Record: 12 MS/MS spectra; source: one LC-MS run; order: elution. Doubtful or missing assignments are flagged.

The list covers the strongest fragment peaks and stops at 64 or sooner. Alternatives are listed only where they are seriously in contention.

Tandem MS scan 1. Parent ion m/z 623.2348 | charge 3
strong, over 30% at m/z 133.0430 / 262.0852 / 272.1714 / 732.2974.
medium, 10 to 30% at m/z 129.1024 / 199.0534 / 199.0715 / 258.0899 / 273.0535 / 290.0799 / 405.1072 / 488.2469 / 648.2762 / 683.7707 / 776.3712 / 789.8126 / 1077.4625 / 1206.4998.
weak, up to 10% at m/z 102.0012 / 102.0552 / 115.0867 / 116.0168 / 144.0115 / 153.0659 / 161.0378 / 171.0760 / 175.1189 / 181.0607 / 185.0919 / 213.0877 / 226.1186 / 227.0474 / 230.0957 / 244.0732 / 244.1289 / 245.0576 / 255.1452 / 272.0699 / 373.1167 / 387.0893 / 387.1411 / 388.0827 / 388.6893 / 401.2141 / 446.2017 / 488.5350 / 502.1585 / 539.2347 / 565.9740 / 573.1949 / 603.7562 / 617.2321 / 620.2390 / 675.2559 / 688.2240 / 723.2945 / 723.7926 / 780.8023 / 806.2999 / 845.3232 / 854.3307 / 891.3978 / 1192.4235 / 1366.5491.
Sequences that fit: {"C[+57.0215]EDPC[+57.0215]EGEN[+0.9840]KC[+57.0215]SEPR": "99%"}
Modified residues: carbamidomethylation on C1, carbamidomethylation on C5, deamidation on N9 and carbamidomethylation on C11 | Bonds covered: 13 of 14
Fragment ions: 732.2974 [y12^2], 272.1714 [y2], 262.0852 [a2], 133.0430 [a1], 648.2762 [y5], 405.1072 [b3], 290.0799 [b2], 683.7707 [y11^2], 789.8126 [y13^2], 1077.4625 [y9], 258.0899 [int PC[+57.0215]], 776.3712 [y6], 488.2469 [y4], 1206.4998 [y10], 891.3978 [y7], 539.2347 [y9^2], 688.2240 [int PC[+57.0215]EGEN[+0.9840]], 488.5350 [y12^3], 175.1189 [y1], 845.3232 [y14-H2O^2], 617.2321 [precursor-H2O^3], 723.7926 [y12-H2O^2 13C], 255.1452 [y2-NH3], 723.2945 [y12-H2O^2], 102.0552 [immonium E], 373.1167 [int DPC[+57.0215]], 230.0957 [int PC[+57.0215]-CO], 675.2559 [y11-NH3^2], 603.7562 [y10^2], 272.0699 [b2-H2O], 502.1585 [b4], 854.3307 [y14^2], 780.8023 [y13-H2O^2], 244.1289 [int N[+0.9840]K], 388.6893 [y6^2], 573.1949 [int PC[+57.0215]EGE], 446.2017 [y7^2], 213.0877 [int DP], 401.2141 [y3], 185.0919 [int DP-CO]

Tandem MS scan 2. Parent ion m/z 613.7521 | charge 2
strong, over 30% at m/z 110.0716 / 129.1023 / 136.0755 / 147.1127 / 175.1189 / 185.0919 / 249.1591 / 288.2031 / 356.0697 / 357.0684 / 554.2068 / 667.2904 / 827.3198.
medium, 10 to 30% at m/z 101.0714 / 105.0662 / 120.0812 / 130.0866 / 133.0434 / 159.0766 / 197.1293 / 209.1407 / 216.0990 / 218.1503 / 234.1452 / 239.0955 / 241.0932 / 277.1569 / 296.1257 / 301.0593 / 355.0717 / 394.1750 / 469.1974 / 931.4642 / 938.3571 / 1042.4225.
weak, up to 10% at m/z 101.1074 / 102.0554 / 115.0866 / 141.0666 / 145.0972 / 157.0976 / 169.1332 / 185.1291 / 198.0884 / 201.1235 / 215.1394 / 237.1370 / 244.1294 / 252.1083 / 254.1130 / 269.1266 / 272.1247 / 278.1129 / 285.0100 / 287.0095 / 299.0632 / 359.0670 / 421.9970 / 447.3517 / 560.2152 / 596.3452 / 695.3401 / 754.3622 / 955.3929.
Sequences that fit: {"[+42.0106]-AASQC[+57.0215]LC[+57.0215]C[+57.0215]SK": "99%"}
Modified residues: acetylation on the N-terminus, carbamidomethylation on C5, carbamidomethylation on C7 and carbamidomethylation on C8 | Bonds covered: 8 of 9
Fragment ions: 129.1023 [y1-H2O], 827.3198 [y6], 554.2068 [y4], 185.0919 [b2], 147.1127 [y1], 667.2904 [y5], 394.1750 [y3], 133.0434 [immonium C(cam)], 234.1452 [y2], 101.0714 [immonium Q], 130.0866 [y1-NH3], 938.3571 [y7-NH3], 1042.4225 [y8], 254.1130 [b3-H2O], 560.2152 [b5], 244.1294 [a3], 157.0976 [a2], 101.1074 [immonium K], 955.3929 [y7], 272.1247 [b3]

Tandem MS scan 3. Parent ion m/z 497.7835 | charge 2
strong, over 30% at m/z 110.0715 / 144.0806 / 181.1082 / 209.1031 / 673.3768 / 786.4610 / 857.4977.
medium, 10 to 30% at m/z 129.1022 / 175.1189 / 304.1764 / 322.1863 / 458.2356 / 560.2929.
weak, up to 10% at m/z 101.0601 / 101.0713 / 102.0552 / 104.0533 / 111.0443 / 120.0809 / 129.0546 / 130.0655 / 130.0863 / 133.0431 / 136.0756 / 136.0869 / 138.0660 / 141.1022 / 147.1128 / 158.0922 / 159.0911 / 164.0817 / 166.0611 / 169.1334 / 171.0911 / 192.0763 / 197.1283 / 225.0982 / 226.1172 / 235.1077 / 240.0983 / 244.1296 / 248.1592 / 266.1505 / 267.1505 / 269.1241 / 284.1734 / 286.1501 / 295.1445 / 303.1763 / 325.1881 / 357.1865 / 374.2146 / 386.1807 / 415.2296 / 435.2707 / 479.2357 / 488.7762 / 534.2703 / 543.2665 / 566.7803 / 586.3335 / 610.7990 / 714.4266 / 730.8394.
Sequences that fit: {"HALIWAQR": "99%"}
Modified residues: none | Bonds covered: 7 of 7
Fragment ions: 110.0715 [immonium H], 209.1031 [b2], 786.4610 [y6], 857.4977 [y7], 181.1082 [a2], 673.3768 [y5], 175.1189 [y1], 304.1764 [b3-H2O], 560.2929 [y4], 322.1863 [b3], 374.2146 [y3], 488.7762 [precursor-H2O^2], 101.0713 [immonium Q], 435.2707 [b4], 286.1501 [y2-NH3], 543.2665 [y4-NH3], 158.0922 [y1-NH3], 357.1865 [y3-NH3], 159.0911 [immonium W], 303.1763 [y2], 386.1807 [int WAQ]

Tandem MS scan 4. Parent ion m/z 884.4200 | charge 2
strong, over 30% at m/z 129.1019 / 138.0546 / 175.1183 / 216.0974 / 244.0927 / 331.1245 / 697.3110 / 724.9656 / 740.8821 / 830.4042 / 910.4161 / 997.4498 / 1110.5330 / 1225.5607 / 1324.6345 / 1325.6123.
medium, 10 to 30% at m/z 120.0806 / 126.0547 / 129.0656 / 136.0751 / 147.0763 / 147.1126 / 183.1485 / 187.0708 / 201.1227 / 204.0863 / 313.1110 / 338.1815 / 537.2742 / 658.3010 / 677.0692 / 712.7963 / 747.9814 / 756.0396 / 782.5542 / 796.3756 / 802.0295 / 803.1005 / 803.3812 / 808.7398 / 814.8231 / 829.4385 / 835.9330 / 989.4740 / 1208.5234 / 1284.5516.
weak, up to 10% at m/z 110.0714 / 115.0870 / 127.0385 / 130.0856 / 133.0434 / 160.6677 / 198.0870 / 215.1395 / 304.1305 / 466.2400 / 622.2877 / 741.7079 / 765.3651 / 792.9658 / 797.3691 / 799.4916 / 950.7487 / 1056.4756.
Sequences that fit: {"ISN[+0.9840]QVDLSNVC[+57.0215]AQYR": "80%", "ISNQ[+0.9840]VDLSNVC[+57.0215]AQYR": "20%"}
The fragments leave the site open.
Fragment ions (best match): 997.4498 [y8], 1225.5607 [y10], 1324.6345 [y11], 697.3110 [y5], 1110.5330 [y9], 175.1183 [y1], 331.1245 [int SN[+0.9840]Q], 910.4161 [y7], 136.0751 [immonium Y], 796.3756 [y6], 201.1227 [b2], 313.1110 [int SN[+0.9840]Q-H2O], 537.2742 [y4], 338.1815 [y2], 658.3010 [b6], 1208.5234 [y10-NH3], 133.0434 [immonium C(cam)], 466.2400 [y3]

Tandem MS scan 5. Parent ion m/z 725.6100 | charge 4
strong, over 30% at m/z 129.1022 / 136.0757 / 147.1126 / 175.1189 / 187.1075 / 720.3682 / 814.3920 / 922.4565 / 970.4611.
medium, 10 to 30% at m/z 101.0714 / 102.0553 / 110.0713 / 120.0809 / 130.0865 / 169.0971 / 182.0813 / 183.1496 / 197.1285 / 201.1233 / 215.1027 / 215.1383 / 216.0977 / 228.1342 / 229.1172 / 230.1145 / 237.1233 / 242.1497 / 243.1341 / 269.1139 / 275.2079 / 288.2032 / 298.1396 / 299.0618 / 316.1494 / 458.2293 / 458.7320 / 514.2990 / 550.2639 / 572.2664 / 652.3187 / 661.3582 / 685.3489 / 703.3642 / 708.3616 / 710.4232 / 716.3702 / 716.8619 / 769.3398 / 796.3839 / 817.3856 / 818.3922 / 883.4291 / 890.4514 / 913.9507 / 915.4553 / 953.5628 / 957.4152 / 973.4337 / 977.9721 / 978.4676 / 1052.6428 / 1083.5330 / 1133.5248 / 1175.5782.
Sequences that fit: {"TQDGVALEIQ[+0.9840]PLNSQEGIDNEEKDKK": "85%", "TQDGVALEIQPLNSQEGIDNEEKDKK picked at isotope +1": "5%"}
The 1 Da shift has two readings: isotope or deamidation.
Modified residues: deamidation on Q10 | Bonds covered: 10 of 25
Fragment ions (best match): 922.4565 [y16^2], 129.1022 [y1-H2O], 187.1075 [y3-NH3^2], 147.1126 [y1], 814.3920 [b8], 275.2079 [y2], 101.0714 [immonium Q], 978.4676 [y17-NH3^2], 102.0553 [immonium E], 817.3856 [y14^2], 228.1342 [int GVA], 977.9721 [y17-H2O^2], 913.9507 [y16-NH3^2], 796.3839 [b8-H2O], 572.2664 [b6], 1175.5782 [y10], 890.4514 [y7], 130.0865 [y1-NH3], 230.1145 [b2], 685.3489 [b7]

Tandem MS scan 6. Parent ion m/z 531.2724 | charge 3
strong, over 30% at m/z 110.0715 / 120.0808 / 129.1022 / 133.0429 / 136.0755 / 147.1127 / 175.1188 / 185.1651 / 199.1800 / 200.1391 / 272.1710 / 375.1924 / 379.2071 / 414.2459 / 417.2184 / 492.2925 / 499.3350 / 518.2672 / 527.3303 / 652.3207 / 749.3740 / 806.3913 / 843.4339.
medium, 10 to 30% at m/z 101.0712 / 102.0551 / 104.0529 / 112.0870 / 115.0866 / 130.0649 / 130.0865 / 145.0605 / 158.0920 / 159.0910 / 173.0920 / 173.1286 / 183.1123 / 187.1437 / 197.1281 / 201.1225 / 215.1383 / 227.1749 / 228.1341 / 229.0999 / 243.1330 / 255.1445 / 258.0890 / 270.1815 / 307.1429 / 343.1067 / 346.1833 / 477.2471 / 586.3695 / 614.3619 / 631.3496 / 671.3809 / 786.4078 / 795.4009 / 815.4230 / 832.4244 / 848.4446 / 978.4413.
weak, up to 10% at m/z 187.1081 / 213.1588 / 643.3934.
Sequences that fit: {"RGLSISGN[+0.9840]GPC[+57.0215]LGFR": "99%"}
Modified residues: deamidation on N8 and carbamidomethylation on C11 | Bonds covered: 10 of 14
Fragment ions: 175.1188 [y1], 379.2071 [y3], 120.0808 [immonium F], 375.1924 [y6^2], 749.3740 [y6], 652.3207 [y5], 492.2925 [y4], 414.2459 [b4], 499.3350 [a5], 843.4339 [b9], 527.3303 [b5], 133.0429 [immonium C(cam)], 806.3913 [y7], 614.3619 [b6], 671.3809 [b7], 112.0870 [immonium R-NH3], 978.4413 [y9], 158.0920 [y1-NH3], 786.4078 [b8], 586.3695 [a6]

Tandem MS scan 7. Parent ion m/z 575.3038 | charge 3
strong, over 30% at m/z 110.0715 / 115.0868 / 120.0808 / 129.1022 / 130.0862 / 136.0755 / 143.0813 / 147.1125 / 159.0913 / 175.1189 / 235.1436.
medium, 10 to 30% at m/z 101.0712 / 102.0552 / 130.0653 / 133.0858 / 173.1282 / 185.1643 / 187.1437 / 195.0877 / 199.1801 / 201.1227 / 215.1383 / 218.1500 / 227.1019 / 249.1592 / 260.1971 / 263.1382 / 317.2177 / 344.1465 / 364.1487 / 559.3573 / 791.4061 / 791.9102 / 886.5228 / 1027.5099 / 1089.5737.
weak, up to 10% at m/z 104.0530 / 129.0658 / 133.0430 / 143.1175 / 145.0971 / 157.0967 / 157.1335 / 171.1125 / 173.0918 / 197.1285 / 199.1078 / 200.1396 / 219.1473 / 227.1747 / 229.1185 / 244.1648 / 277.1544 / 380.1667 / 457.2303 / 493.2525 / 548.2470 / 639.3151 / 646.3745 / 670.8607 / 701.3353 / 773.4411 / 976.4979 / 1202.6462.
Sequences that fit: {"AAGQGHIEC[+57.0215]LQWLIK": "99%"}
Modified residues: carbamidomethylation on C9 | Bonds covered: 7 of 14
Fragment ions: 129.1022 [y1-H2O], 115.0868 [a2], 147.1125 [y1], 110.0715 [immonium H], 159.0913 [immonium W], 130.0862 [y1-NH3], 143.0813 [b2], 260.1971 [y2], 791.9102 [y13^2 13C], 102.0552 [immonium E], 1089.5737 [y8], 791.4061 [y13^2], 187.1437 [y3^2], 101.0712 [immonium Q], 559.3573 [y4], 133.0430 [immonium C(cam)], 380.1667 [int GQGH], 1202.6462 [y9]

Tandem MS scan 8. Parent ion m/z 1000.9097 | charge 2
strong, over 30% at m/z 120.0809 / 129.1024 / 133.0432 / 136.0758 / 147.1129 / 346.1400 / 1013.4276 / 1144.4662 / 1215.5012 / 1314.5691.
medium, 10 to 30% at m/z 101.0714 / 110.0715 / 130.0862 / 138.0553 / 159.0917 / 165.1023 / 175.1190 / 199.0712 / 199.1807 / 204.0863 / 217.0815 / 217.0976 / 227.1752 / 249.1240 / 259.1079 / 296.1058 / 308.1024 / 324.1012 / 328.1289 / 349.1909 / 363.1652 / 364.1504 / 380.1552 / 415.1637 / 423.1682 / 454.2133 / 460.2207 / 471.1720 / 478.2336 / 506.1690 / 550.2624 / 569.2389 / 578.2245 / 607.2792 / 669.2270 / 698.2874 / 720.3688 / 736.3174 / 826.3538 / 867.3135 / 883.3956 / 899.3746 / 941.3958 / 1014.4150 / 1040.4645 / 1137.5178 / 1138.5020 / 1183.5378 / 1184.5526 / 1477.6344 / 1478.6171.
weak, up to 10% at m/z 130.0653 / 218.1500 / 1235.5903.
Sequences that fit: {"ESFC[+57.0215]YVAMNYEEEMAK": "99%"}
Modified residues: carbamidomethylation on C4 | Bonds covered: 14 of 15
Fragment ions: 120.0809 [immonium F], 1215.5012 [y10], 136.0758 [immonium Y], 346.1400 [b3-H2O], 133.0432 [immonium C(cam)], 129.1024 [y1-H2O], 1144.4662 [y9], 1013.4276 [y8], 1314.5691 [y11], 147.1129 [y1], 607.2792 [y5], 1477.6344 [y12], 506.1690 [b4-H2O], 296.1058 [int C[+57.0215]Y-CO], 478.2336 [y4], 899.3746 [y7], 324.1012 [int C[+57.0215]Y], 349.1909 [y3], 364.1504 [b3], 736.3174 [y6], 130.0862 [y1-NH3], 423.1682 [int C[+57.0215]YV], 217.0815 [b2], 199.0712 [b2-H2O], 460.2207 [y4-H2O], 471.1720 [int FC[+57.0215]Y], 218.1500 [y2]

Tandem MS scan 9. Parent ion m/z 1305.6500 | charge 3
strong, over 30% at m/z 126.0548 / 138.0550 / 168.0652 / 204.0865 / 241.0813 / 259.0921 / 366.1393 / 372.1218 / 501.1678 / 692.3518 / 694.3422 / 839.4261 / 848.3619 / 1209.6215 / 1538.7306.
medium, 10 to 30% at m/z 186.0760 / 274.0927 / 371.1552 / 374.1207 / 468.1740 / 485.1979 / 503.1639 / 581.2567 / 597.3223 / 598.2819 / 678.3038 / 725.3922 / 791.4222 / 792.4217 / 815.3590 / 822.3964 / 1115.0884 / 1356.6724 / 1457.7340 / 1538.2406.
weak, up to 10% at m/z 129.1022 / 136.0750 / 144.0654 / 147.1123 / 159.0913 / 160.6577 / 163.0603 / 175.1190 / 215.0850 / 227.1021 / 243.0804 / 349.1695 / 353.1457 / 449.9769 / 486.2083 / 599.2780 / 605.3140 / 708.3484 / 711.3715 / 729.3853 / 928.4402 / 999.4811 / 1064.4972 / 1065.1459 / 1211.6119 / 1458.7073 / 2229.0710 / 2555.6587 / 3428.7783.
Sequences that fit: {"NPGTDILQPEETYIDPTMIQSLTFPLALHNQSSDK picked at isotope +1": "90%"}
Modified residues: none | Bonds covered: 13 of 34
Fragment ions: 1209.6215 [y11], 694.3422 [b7-NH3], 839.4261 [b8], 1538.7306 [y27^2 13C], 598.2819 [b6], 468.1740 [b5-NH3], 371.1552 [int PGTD], 815.3590 [y7], 822.3964 [b8-NH3], 485.1979 [b5], 678.3038 [y6], 1457.7340 [y13], 1538.2406 [y27^2], 581.2567 [b6-NH3], 1356.6724 [y12], 597.3223 [int PGTDIL], 711.3715 [b7], 928.4402 [y8], 605.3140 [y11^2], 129.1022 [y1-H2O], 999.4811 [y9], 147.1123 [y1], 353.1457 [b4-NH3], 349.1695 [y3], 136.0750 [immonium Y]

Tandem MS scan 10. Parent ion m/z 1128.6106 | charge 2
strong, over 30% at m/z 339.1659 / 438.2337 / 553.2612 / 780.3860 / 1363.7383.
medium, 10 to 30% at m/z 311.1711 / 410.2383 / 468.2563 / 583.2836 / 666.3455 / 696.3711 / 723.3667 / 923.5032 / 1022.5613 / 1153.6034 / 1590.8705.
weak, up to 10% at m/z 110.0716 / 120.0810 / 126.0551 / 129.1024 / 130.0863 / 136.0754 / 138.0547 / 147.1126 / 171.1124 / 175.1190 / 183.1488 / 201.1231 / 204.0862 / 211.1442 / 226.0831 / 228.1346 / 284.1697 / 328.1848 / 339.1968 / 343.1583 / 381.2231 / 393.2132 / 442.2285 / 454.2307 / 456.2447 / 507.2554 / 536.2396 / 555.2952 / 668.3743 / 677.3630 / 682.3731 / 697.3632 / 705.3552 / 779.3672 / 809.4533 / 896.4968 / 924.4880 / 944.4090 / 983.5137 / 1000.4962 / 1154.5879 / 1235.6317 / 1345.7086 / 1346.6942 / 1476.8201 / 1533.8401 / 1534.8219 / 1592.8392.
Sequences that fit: {"[-17.0265]-QNIVDLGGLPIMVNILDSPHK": "99%"}
Modified residues: cyclisation to pyroglutamate on the N-terminus | Bonds covered: 17 of 20
Fragment ions: 553.2612 [b5], 1363.7383 [y12], 339.1659 [b3], 438.2337 [b4], 780.3860 [b8], 666.3455 [b6], 311.1711 [a3], 723.3667 [b7], 410.2383 [a4], 1590.8705 [y15], 468.2563 [y4], 1153.6034 [y10], 696.3711 [y6], 1022.5613 [y9], 583.2836 [y5], 381.2231 [y3], 129.1024 [y1-H2O], 328.1848 [int IVD], 682.3731 [y12^2], 1533.8401 [y14], 110.0716 [immonium H], 284.1697 [y2], 343.1583 [int DLGG], 442.2285 [int NIVD], 705.3552 [b7-H2O], 211.1442 [int LP], 809.4533 [y7], 183.1488 [int LP-CO], 555.2952 [int PIMVN], 456.2447 [int NILD], 536.2396 [b5-NH3], 147.1126 [y1], 228.1346 [int NI], 171.1124 [int LG], 1476.8201 [y13], 226.0831 [b2], 130.0863 [y1-NH3]

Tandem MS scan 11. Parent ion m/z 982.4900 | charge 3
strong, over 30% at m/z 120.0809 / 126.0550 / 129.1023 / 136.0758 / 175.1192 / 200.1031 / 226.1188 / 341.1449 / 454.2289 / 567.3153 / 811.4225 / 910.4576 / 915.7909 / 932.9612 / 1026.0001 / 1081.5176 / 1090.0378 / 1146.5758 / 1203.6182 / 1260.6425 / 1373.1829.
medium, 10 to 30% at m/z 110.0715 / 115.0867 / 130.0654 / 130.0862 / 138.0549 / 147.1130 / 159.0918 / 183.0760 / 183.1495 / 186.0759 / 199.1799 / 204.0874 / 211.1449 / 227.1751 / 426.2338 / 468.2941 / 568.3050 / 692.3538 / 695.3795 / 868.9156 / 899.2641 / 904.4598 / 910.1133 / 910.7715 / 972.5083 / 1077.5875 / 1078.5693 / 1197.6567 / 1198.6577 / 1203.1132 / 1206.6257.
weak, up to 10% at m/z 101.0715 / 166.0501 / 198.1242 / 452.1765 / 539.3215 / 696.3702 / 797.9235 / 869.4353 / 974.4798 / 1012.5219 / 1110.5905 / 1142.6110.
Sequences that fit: {"AQPQDLIQWGADYFEALSRGETPPVR picked at isotope +1": "90%"}
Modified residues: none | Bonds covered: 11 of 25
Fragment ions: 1090.0378 [y19^2], 341.1449 [int PQD], 932.9612 [y17^2], 1026.0001 [y18^2], 454.2289 [int PQDL], 1373.1829 [y24^2], 1146.5758 [y20^2], 200.1031 [b2], 811.4225 [y14^2], 226.1188 [int QP], 1081.5176 [y19-NH3^2], 915.7909 [y24^3], 1260.6425 [y22^2], 1203.6182 [y21^2 13C], 120.0809 [immonium F], 567.3153 [int PQDLI], 136.0758 [immonium Y], 175.1192 [y1], 227.1751 [int LI], 183.0760 [b2-NH3], 904.4598 [y16^2], 1203.1132 [y21^2], 159.0918 [immonium W], 199.1799 [int LI-CO], 468.2941 [y4], 101.0715 [immonium Q], 198.1242 [int QP-CO]

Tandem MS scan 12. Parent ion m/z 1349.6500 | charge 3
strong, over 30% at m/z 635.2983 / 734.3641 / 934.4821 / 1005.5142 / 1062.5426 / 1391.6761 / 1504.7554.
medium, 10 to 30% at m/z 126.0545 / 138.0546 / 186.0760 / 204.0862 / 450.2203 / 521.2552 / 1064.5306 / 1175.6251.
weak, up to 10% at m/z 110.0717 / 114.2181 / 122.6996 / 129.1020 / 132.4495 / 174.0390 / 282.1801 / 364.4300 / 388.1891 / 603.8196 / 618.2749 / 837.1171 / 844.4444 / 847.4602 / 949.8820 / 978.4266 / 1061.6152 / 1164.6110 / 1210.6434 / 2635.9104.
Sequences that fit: {"TEGNAFSPLHC[+57.0215]AVINDNEGAAEMLIDTLGASIVNATDSK picked at isotope +1": "80%", "other": "20%"}
Fragment ions: 1062.5426 [y11], 934.4821 [y9], 734.3641 [y7], 1005.5142 [y10], 1391.6761 [y14], 635.2983 [y6], 1504.7554 [y15], 1175.6251 [y12], 450.2203 [y4], 521.2552 [y5], 618.2749 [y6-NH3], 847.4602 [y8], 129.1020 [y1-H2O], 110.0717 [immonium H]

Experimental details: The sample was sourced from Homo sapiens. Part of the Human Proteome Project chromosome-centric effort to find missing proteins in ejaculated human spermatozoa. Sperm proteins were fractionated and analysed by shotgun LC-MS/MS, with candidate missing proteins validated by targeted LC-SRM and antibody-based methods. Conditions of this sample: material: ejaculated spermatozoa. The peptides come from proteins digested with trypsin. Fragmentation was carried out by HCD.